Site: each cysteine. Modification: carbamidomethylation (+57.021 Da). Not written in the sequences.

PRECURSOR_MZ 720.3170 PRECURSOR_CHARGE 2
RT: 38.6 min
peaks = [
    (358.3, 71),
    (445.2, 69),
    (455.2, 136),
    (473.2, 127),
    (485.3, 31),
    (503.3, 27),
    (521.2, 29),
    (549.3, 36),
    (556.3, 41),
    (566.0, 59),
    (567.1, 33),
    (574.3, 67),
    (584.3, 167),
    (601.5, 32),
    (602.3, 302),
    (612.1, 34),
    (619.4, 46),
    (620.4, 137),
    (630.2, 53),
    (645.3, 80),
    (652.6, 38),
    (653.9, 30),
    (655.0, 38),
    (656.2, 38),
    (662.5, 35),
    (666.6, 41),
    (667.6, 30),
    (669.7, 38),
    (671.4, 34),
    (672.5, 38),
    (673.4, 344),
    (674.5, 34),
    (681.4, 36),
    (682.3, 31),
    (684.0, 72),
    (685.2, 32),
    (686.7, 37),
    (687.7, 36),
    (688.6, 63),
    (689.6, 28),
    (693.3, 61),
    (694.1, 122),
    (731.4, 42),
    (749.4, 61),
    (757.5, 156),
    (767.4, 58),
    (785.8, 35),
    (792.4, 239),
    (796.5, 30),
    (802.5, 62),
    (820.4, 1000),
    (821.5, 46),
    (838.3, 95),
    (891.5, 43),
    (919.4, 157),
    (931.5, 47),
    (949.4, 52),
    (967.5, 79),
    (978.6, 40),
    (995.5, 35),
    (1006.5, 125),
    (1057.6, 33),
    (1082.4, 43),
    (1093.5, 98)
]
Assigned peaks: y4 358.3 | y5-H2O 455.2 | y5 473.2 | b6-H2O 503.3 | b6 521.2 | y6-H2O 584.3 | y6 602.3 | b7 620.4 | y7 673.4 | y7 M+1 674.5 | b8-H2O 749.4 | b8 767.4 | y8 820.4 | y8 M+1 821.5 | b9 838.3 | y9 919.4 | b10-H2O 949.4 | b10 967.5 | y10 1006.5 | b11 1082.4 | y11 1093.5
Top candidate: DSGSSSVFAES(fo)PGGK
How sure: 90%
Theoretical neutral mass: 1438.6212 Da; Explained intensity: 59%; Backbone bonds with an ion: 8 of 14; Neutral mass: 1438.619 Da; Residues whose order the peaks leave open: D1-S4, P12-K15

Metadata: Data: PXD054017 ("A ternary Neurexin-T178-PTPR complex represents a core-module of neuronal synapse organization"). Species in the dataset: Mus musculus and Rattus norvegicus. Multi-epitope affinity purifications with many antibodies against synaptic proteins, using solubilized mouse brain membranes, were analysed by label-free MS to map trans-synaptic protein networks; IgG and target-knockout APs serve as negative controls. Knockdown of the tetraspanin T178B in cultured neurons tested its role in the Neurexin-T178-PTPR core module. Sample details: material: brain membrane fraction; treatment: affinity purification with anti-NRX1A; method: Orbitrap Elite, CID top10. The digestion used trypsin. Fragmentation type: CID. MS2 resolution: low (0.5 m/z tolerance).